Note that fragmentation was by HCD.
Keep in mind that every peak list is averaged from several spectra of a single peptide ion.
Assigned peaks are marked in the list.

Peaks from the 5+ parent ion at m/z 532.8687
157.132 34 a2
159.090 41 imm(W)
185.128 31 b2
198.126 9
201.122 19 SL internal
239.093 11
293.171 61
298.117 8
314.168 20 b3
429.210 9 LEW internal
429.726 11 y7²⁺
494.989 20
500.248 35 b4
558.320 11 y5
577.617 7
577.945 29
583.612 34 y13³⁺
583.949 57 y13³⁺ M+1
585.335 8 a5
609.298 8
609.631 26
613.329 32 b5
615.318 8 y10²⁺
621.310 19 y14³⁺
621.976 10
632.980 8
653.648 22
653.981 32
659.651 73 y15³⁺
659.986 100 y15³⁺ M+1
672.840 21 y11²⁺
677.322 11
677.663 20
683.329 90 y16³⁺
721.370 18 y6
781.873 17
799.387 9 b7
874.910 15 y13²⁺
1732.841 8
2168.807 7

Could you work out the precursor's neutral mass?
2659.307 Da, obtained as 5 × (m/z − 1.00728).

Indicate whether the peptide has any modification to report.
Yes, this peptide has oxidation on W9 and oxidation on W10.

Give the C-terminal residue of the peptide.
Lysine (K).

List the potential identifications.
ALEWLADIW[Oxidation]W[Oxidation]DDKKHYNPSLK (prob. 0.95) or ALEWLADIWW[Oxidation]DDKKH[Oxidation]YNPSLK (prob. 0.05)
Too few site-determining ions to place the modification firmly.

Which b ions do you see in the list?
b2, b3, b4, b5 and b7.